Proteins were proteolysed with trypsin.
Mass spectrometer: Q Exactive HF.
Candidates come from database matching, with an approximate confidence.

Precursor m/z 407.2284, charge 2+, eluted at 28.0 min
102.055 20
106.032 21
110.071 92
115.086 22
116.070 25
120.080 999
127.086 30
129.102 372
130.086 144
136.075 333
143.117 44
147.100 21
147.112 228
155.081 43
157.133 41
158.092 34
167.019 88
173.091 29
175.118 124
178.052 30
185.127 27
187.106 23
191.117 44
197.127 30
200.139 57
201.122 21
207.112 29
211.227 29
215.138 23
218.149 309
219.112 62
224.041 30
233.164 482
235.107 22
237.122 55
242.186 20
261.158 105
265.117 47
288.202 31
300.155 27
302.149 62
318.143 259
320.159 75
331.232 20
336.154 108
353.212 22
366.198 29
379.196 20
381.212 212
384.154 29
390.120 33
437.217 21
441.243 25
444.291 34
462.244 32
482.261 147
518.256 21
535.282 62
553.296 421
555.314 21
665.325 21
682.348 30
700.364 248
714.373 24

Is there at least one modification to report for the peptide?
No reportable modification.

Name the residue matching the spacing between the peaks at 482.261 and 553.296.
gap=71.035; residue=alanine (A); residue mass=71.037

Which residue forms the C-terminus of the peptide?
It is lysine (K).

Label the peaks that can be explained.
y1 147.112, y2 218.149, y3 381.212, y4 482.261, y5 553.296, y6 700.364, b2 261.158, y1-H2O 129.102, y1-NH3 130.086, y2-H2O 200.139, y2-NH3 201.122, y5-H2O 535.282, y6-H2O 682.348, a2 233.164, internal-AT-H2O 155.081, internal-AT 173.091, internal-FA-CO 191.117, internal-YA-CO 207.112, internal-FA 219.112, internal-YA 235.107, internal-TY-CO 237.122, internal-TY 265.117, internal-FAT-H2O 302.149, internal-ATY-H2O 318.143, internal-FAT 320.159, internal-ATY 336.154, imm. F 120.080, imm. Y 136.075

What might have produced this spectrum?
LFATYAK [0.98]

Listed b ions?
b2.